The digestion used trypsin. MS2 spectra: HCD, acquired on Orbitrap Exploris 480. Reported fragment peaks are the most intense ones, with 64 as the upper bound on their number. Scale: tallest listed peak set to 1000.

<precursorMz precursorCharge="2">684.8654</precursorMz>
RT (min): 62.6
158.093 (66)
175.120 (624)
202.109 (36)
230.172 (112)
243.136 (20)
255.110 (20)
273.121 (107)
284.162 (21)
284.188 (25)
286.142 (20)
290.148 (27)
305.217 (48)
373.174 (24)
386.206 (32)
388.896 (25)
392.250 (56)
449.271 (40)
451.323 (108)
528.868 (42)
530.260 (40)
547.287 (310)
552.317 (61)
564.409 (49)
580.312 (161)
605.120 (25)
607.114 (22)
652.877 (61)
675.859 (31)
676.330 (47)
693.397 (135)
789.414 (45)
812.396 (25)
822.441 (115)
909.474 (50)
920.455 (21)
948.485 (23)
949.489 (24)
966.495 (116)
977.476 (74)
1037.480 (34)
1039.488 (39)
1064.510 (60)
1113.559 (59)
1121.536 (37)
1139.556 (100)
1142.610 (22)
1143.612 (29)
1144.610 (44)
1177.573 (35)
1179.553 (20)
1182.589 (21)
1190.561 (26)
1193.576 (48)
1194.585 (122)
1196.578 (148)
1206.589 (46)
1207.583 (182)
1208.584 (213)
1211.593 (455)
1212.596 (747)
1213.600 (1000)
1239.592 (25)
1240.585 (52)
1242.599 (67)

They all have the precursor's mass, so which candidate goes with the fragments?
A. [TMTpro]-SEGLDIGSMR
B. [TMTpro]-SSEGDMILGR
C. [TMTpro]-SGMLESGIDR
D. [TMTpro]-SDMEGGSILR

[TMTpro]-SGMLESGIDR (C).

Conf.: 99%
Annotation:
175.120,y1
290.148,y2
547.287,y5
676.330,y6
789.414,y7
920.455,y8
977.476,y9
392.250,b1
449.271,b2
580.312,b3
693.397,b4
822.441,b5
909.474,b6
966.495,b7
158.093,y1-NH3
273.121,y2-NH3
386.206,y3-NH3
530.260,y5-NH3
948.485,b7-H2O
552.317,a3
675.859,precursor-H2O++
286.142,int. GID
373.174,int. SGID
305.217,tag ion
949.489,b7-H2O isotope